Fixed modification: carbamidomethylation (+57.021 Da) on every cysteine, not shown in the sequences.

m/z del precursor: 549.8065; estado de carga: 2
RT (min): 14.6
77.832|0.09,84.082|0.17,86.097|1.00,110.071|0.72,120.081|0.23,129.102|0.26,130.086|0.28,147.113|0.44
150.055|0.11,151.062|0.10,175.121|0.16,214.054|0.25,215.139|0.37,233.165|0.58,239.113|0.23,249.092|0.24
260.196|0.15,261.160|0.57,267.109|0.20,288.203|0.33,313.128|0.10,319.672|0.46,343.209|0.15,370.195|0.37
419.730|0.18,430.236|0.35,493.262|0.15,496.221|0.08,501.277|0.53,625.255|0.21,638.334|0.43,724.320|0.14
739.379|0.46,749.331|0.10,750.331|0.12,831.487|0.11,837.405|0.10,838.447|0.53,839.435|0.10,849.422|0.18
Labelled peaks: 175.121 y1 +R, 343.209 y3 +PA, 430.236 y4 +S, 501.277 y5 +A, 638.334 y6 +H, 319.672 y6++, 739.379 y7 +T, 370.195 y7++, 838.447 y8 +V, 419.730 y8++, 493.262 y9++ +F, 261.160 b2 +IF, 233.165 a2, 239.113 internal-TH, 86.097 L/I immonium, 110.071 H immonium, 120.081 F immonium
Match: IFVTHASPAR (almost certain, 99%)
Modified residues: none | Elemental formula: C50H79N15O13 | Mass error: +0.2 ppm | Matched intensity: 63% | Cleavages seen: 8 of 9 | Observed mass: 1097.598 Da | Residues the ladder does not order: P8-A9

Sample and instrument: The sample material stems from Aspergillus brasiliensis CBS 101740. Experimental condition: strain: CBS 101740; material: conidia; treatment: untreated control; dose: 0 J/cm2. Cleavage enzyme: trypsin. The instrument in this experiment was Q Exactive HF.